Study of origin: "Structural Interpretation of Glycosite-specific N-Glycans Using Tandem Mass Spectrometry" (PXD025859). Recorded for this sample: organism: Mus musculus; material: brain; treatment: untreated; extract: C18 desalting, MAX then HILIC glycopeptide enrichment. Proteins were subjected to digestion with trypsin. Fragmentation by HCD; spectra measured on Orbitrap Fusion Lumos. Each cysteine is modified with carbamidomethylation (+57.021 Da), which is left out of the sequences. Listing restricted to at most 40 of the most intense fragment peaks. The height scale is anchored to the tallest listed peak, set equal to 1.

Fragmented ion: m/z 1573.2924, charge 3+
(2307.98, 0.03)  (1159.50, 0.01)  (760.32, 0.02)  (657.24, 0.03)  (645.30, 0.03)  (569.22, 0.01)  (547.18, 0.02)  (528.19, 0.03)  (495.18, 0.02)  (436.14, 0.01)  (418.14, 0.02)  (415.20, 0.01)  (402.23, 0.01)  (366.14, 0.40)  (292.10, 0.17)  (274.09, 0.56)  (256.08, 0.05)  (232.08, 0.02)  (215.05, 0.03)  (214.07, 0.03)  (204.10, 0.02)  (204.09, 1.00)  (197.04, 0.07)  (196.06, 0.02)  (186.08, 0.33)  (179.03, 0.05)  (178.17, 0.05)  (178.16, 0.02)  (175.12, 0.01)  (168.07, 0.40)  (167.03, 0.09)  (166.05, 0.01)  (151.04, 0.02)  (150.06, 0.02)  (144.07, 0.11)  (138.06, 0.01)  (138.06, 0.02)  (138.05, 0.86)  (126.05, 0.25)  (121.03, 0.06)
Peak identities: none made
Proposed peptide: no peptide assigned
Observed mass: 4716.855 Da